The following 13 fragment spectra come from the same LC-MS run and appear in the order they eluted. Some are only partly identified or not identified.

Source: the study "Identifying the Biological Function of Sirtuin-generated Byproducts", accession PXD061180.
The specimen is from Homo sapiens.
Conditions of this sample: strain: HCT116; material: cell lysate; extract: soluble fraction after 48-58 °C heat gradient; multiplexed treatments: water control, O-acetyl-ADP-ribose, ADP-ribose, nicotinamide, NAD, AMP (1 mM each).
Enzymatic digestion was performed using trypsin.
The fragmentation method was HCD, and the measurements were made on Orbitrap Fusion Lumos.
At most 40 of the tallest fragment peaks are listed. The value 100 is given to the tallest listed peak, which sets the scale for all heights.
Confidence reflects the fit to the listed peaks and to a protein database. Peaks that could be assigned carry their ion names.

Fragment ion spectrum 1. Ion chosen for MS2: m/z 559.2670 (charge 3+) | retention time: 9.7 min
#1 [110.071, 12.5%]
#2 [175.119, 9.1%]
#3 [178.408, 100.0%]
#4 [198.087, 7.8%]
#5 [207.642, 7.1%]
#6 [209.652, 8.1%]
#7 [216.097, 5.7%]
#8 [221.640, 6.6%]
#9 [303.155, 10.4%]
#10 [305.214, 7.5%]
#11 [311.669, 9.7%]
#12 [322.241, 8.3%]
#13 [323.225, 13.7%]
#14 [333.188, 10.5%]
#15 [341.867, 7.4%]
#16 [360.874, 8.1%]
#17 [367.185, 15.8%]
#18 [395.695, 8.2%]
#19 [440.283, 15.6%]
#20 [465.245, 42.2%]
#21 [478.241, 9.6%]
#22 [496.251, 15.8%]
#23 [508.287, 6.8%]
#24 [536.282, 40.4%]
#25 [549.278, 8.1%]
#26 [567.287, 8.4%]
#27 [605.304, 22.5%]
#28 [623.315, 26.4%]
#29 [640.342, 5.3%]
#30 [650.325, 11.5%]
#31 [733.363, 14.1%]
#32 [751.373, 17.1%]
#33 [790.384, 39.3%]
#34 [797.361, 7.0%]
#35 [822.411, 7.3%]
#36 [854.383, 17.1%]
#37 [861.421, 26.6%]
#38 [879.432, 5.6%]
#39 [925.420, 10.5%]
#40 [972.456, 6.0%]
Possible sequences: not identified

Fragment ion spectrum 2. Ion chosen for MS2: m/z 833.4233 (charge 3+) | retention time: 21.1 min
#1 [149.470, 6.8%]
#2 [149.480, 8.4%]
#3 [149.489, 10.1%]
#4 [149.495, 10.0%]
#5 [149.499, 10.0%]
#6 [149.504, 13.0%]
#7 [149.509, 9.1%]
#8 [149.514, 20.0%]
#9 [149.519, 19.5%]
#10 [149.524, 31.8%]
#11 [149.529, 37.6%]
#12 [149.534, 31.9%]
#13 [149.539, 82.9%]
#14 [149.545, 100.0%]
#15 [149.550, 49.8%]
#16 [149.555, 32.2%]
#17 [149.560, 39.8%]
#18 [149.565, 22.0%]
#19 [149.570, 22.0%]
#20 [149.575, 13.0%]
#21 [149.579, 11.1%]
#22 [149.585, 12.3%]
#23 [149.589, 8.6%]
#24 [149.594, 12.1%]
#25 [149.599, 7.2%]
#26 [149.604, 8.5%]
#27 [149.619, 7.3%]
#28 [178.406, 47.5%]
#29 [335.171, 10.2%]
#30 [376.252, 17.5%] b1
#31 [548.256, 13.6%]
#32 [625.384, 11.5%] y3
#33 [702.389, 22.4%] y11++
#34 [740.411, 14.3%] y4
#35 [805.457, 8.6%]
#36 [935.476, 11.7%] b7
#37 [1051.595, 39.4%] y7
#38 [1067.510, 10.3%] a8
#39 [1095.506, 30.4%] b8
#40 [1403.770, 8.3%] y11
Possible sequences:
1. (+304.21)-APSSSSNC(+57.02)PPSAPTLDSSK(+304.21) (likely, 80%)

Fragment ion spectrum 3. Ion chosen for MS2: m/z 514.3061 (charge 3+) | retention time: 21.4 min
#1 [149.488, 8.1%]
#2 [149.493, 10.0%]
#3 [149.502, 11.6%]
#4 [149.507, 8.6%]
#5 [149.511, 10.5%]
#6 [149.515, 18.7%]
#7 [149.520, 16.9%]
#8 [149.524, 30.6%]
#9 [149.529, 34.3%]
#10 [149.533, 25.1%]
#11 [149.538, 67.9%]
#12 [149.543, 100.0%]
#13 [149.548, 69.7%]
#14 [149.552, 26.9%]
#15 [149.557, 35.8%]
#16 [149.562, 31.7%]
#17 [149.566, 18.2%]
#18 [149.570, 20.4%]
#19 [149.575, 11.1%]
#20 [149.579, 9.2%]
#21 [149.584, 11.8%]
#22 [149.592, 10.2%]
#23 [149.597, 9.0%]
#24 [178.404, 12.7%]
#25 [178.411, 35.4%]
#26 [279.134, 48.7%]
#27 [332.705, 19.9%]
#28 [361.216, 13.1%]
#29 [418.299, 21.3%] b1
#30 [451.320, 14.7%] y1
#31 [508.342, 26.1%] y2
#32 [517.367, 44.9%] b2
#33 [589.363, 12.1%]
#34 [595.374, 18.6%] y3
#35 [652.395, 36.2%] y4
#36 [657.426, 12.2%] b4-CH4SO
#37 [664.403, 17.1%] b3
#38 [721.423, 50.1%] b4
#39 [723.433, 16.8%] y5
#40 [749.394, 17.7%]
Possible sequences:
1. (+304.21)-LVM(+15.99)GPAGSGK(+304.21) (confident, 99%)
Modified residues: a TMTpro tag on the N-terminus, oxidation on M3 and a TMTpro tag on K10 | Calculated mass: 1539.8940 Da | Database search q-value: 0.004

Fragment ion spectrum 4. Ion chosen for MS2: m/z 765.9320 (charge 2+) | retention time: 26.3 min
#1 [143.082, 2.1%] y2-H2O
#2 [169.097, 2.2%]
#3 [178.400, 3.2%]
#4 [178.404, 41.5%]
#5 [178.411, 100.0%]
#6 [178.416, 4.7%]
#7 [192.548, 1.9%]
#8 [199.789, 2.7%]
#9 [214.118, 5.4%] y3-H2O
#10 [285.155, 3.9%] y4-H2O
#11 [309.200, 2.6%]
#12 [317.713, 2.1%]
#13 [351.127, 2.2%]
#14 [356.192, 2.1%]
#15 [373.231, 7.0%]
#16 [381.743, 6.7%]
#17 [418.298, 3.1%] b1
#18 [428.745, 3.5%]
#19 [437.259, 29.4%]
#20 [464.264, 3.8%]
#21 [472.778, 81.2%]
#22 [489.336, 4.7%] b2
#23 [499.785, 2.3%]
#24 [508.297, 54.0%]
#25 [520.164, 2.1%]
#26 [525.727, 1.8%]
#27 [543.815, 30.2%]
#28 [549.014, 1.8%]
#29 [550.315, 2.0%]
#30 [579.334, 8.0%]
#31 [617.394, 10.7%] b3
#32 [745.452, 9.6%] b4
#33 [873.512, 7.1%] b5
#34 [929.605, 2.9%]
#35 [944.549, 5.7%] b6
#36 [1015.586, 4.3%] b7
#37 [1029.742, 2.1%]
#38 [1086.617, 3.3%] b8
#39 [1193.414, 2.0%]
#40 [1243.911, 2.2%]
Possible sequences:
1. (+304.21)-LAQQQAAAAAAAAA (probable, 90%)
Modified residues: a TMTpro tag on the N-terminus | Calculated mass: 1529.8486 Da | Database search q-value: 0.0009

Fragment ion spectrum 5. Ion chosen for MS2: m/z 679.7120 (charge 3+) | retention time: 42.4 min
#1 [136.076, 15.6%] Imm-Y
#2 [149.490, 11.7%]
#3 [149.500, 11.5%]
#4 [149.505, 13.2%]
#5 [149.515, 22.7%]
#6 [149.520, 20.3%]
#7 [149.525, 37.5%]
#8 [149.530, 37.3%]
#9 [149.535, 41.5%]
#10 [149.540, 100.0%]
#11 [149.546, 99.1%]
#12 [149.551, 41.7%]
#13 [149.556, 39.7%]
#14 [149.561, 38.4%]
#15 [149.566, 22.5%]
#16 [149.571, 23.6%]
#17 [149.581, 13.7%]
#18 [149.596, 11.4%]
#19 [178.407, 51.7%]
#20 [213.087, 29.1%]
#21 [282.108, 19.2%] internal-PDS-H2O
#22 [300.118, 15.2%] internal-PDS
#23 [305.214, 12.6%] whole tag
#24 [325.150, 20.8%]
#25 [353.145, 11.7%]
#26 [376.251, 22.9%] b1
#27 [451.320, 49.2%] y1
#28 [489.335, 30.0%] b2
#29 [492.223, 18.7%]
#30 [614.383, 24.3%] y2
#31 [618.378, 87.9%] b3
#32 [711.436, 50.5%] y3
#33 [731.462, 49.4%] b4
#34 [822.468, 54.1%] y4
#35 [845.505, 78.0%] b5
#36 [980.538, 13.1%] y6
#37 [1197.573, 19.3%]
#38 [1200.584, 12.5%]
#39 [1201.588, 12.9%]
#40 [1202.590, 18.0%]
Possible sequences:
1. (+304.21)-AIEINPDSAQ(-17.03)PYK(+304.21) (likely, 70%)

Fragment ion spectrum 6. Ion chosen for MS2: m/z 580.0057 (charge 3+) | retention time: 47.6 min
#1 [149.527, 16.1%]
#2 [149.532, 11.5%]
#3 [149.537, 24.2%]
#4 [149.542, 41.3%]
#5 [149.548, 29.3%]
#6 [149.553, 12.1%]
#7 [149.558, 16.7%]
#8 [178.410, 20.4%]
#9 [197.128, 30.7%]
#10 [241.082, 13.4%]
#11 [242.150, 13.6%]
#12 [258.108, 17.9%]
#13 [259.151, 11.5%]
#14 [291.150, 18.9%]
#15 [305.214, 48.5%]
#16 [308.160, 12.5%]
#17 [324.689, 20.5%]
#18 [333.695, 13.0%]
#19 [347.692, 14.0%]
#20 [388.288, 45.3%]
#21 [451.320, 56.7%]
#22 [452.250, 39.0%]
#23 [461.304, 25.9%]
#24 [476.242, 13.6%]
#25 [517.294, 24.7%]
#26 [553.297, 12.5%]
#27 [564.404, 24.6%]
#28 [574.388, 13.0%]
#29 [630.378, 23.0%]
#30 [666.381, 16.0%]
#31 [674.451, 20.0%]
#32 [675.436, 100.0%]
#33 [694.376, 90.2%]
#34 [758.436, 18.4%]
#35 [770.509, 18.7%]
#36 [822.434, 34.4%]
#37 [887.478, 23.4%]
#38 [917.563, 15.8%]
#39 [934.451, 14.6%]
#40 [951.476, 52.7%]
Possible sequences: no reliable match

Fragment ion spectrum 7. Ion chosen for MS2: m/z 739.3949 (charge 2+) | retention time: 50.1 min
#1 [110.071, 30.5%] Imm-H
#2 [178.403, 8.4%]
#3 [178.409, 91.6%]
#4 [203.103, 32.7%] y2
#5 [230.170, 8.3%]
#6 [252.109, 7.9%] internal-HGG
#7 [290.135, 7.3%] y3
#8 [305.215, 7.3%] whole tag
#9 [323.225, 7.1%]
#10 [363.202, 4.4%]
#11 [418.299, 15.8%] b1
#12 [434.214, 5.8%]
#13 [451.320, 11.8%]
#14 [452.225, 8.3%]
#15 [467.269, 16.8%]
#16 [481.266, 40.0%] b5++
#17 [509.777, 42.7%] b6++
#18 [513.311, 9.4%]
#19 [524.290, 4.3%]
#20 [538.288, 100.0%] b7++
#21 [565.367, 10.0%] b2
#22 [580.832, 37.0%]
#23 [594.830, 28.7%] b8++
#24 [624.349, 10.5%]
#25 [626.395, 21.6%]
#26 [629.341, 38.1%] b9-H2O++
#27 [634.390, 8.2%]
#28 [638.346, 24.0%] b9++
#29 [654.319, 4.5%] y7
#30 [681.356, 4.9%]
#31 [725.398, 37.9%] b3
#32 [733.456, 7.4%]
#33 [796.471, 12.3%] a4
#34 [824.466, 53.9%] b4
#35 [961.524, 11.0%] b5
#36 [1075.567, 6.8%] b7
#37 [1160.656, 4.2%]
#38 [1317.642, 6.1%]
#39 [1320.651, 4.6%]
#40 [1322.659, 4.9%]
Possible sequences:
1. (+304.21)-IFC(+57.02)VHGGLSPS (confident, 99%)
Modified residues: a TMTpro tag on the N-terminus and carbamidomethylation on C3 | Calculated mass: 1476.7720 Da | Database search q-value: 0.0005

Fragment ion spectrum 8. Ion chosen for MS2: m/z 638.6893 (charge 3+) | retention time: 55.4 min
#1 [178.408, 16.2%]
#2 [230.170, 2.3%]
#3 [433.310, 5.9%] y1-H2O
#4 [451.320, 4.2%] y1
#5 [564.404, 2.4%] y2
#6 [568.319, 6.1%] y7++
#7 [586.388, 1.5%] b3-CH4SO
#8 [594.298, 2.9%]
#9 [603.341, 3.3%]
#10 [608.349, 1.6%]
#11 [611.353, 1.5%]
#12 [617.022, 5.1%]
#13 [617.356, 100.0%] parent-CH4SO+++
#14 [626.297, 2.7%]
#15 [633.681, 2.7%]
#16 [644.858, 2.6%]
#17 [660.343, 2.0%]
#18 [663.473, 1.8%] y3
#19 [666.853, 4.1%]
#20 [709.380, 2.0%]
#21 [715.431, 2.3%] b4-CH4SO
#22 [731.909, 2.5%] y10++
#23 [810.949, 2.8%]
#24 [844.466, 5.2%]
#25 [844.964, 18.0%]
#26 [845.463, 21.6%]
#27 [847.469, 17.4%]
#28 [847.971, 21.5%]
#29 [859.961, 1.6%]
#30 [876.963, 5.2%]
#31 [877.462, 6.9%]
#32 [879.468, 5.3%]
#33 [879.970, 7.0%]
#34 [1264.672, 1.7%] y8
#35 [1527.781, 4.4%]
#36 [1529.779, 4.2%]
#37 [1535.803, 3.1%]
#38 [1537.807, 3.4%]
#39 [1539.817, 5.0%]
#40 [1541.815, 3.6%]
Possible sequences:
1. (+304.21)-M(+15.99)VVESAYEVIK(+304.21) with a sodium ion in place of a proton (+21.982 Da); the site is not settled (possible, 40%)

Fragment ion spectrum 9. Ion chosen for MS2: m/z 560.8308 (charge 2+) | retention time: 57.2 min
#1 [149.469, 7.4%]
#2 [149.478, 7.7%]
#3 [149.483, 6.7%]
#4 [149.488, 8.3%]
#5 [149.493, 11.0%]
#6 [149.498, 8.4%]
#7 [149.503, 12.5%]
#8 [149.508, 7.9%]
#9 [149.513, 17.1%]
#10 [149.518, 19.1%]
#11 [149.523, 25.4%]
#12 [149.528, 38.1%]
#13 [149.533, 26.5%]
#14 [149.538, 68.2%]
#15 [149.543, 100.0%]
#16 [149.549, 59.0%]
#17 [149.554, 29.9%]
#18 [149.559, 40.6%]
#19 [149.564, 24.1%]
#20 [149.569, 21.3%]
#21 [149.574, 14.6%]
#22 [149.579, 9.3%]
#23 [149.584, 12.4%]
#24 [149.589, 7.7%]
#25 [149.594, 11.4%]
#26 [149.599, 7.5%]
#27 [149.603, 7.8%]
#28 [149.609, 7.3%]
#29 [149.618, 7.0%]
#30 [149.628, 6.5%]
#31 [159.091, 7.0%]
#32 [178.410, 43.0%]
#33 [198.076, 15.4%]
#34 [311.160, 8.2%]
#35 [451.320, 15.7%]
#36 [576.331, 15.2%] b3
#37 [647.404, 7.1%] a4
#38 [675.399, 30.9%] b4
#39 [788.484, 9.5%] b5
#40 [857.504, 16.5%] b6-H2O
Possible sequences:
1. (+304.21)-VDGVLSLN (possible, 40%)

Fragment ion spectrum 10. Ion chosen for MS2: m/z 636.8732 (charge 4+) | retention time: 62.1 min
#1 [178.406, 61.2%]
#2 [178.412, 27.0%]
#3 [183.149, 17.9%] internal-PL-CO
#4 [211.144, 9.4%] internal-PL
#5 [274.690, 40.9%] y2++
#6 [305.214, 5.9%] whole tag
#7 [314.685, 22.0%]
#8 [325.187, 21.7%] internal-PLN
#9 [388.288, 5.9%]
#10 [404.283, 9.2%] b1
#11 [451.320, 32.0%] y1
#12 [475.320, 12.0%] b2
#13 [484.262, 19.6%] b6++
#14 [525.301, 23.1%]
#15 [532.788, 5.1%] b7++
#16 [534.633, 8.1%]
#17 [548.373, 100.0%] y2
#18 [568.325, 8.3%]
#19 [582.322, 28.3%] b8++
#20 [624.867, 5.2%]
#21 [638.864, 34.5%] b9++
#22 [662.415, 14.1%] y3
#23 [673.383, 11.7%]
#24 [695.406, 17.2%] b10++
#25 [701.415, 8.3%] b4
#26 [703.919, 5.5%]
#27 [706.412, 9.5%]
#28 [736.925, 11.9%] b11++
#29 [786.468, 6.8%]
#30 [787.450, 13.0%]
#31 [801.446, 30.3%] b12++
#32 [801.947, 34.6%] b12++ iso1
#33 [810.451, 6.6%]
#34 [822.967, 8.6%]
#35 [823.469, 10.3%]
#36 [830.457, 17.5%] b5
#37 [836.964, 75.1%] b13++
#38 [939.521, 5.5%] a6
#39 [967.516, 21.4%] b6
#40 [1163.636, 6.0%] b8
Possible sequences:
1. (+304.21)-VAPEEHPVLLT(-18.01)EAPLNPK(+304.21) (probable, 85%)
Modified residues: a TMTpro tag on the N-terminus, dehydration on T11 and a TMTpro tag on K18 | Calculated mass: 2543.4609 Da | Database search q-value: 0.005

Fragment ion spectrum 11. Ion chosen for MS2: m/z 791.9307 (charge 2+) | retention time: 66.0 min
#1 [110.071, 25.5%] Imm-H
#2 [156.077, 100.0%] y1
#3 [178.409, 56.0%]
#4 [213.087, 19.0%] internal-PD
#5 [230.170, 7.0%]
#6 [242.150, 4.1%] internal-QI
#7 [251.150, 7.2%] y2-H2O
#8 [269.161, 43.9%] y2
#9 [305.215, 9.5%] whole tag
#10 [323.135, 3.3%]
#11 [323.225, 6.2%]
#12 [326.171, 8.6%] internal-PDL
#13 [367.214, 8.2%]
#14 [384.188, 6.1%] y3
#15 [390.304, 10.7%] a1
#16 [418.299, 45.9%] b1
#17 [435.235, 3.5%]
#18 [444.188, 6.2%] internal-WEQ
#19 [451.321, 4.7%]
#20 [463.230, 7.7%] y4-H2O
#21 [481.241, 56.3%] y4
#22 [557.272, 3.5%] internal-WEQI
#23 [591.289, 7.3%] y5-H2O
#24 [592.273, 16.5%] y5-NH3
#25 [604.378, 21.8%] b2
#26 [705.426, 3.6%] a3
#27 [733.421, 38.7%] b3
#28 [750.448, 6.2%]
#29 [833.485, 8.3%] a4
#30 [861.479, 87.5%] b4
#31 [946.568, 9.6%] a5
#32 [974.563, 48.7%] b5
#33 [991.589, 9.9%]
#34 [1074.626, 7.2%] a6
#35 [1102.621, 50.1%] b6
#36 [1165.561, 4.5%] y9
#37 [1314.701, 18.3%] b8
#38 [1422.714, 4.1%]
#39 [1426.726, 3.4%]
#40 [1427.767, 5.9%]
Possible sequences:
1. (+304.21)-IWEQIQPDLH (confident, 99%)
Modified residues: a TMTpro tag on the N-terminus | Calculated mass: 1581.8476 Da | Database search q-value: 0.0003

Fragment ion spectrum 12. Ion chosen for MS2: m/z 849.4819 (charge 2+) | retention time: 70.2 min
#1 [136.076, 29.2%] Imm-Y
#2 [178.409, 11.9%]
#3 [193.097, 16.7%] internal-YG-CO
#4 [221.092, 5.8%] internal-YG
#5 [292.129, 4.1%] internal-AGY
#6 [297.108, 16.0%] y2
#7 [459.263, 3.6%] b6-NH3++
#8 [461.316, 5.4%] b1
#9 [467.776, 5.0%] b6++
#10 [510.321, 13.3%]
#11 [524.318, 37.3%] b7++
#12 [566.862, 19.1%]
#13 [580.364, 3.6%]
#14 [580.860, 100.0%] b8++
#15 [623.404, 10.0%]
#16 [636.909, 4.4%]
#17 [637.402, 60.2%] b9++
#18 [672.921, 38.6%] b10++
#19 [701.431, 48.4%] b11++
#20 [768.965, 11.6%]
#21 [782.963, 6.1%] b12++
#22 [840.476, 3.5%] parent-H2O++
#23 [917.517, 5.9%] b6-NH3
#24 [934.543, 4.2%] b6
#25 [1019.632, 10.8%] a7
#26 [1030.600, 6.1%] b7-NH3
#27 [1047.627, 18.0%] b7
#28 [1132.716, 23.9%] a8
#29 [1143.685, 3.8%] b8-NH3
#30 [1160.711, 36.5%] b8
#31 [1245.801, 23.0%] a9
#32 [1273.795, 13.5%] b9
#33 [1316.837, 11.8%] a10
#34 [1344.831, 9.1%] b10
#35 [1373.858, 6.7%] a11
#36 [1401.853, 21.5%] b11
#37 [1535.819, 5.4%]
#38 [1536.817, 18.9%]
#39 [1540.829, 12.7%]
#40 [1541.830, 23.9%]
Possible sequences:
1. (+304.21)-RPYGVGLLIAGYD (confident, 99%)
Modified residues: a TMTpro tag on the N-terminus | Calculated mass: 1696.9473 Da | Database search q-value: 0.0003

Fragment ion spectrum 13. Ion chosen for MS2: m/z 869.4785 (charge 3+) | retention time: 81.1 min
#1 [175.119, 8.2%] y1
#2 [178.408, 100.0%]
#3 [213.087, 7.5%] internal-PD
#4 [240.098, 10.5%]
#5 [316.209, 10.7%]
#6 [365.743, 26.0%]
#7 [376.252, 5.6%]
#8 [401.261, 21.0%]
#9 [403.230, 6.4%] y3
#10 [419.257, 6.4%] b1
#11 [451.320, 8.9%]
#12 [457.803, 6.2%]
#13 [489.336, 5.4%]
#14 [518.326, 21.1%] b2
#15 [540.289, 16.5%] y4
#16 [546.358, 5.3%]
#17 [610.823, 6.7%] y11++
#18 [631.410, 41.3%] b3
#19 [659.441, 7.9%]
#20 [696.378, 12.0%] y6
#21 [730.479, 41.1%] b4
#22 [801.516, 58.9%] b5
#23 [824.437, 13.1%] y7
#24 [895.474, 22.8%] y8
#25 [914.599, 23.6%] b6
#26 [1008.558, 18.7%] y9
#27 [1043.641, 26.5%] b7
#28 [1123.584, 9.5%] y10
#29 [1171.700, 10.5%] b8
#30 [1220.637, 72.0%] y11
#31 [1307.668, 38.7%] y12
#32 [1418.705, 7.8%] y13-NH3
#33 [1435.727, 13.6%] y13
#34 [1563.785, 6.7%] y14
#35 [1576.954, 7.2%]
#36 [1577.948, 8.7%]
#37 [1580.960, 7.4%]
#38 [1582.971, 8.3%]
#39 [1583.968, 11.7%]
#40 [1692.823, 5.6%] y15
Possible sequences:
1. (+304.21)-NVLVALEQQSPDIAQGVHLDR (confident, 99%)
Modified residues: a TMTpro tag on the N-terminus | Calculated mass: 2605.4149 Da | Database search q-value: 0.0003